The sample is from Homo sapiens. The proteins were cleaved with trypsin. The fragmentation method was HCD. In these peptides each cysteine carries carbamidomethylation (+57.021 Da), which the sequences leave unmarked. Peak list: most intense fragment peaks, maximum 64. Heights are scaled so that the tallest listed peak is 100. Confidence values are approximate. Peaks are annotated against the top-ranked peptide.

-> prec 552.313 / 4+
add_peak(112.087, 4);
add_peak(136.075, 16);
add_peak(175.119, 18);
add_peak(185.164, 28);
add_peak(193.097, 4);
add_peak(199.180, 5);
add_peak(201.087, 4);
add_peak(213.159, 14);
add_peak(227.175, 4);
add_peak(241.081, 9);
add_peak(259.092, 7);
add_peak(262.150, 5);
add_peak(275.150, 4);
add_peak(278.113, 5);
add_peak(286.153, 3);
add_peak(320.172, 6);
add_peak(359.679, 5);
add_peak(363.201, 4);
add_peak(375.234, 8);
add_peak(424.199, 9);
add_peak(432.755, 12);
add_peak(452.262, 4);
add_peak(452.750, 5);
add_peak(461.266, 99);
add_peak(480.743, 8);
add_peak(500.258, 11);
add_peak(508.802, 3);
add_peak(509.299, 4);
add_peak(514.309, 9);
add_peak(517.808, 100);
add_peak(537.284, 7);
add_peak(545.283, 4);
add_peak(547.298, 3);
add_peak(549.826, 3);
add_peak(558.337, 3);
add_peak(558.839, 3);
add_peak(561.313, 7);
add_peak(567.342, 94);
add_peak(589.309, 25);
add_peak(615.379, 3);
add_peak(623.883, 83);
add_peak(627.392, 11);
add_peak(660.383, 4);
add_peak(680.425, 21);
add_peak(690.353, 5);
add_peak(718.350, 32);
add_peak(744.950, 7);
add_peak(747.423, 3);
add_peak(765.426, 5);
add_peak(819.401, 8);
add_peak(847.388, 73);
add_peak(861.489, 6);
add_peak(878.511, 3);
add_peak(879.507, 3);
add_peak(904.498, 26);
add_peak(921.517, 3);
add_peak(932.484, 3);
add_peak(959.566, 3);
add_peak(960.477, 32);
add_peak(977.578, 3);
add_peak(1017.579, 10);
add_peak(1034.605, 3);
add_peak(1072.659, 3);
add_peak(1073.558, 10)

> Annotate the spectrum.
[(175.119, "y1"), (262.150, "y2"), (375.234, "y3"), (432.755, "y7++"), (921.517, "y8"), (461.266, "y8++"), (1034.605, "y9"), (517.808, "y9++"), (567.342, "y10++"), (623.883, "y11++"), (680.425, "y12++"), (744.950, "y13++"), (320.172, "b2"), (589.309, "b5"), (718.350, "b6"), (359.679, "b6++"), (847.388, "b7"), (424.199, "b7++"), (960.477, "b8"), (480.743, "b8++"), (1073.558, "b9"), (537.284, "b9++"), (514.309, "y4-NH3"), (627.392, "y5-NH3"), (904.498, "y8-NH3"), (452.262, "y8-H2O++"), (452.750, "y8-NH3++"), (1017.579, "y9-NH3"), (508.802, "y9-H2O++"), (509.299, "y9-NH3++"), (558.337, "y10-H2O++"), (500.258, "b4-H2O"), (286.153, "b5-H2O++"), (561.313, "a5"), (690.353, "a6"), (819.401, "a7"), (932.484, "a8"), (185.164, "int LV-CO"), (199.180, "int IL-CO"), (201.087, "int AE"), (213.159, "int LV"), (227.175, "int IL"), (241.081, "int EE-H2O"), (259.092, "int EE"), (278.113, "int GGY"), (112.087, "imm R-NH3"), (136.075, "imm Y"), (558.839, "y10-H2O++ M+1")]

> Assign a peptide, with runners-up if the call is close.
RYPTAEEILVLGGYLRLSR [confident, 99%]

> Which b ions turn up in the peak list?
b2, b5, b6, b7, b8 and b9.

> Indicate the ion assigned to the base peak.
m/z 517.808 = y9++; the last 9 residues (LGGYLRLSR), charge 2+.

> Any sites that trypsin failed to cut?
2; cleavage was missed after R1 and R16.

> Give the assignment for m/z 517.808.
The ion at m/z 517.808 is y9++, corresponding to the last 9 residues (LGGYLRLSR), charge 2+.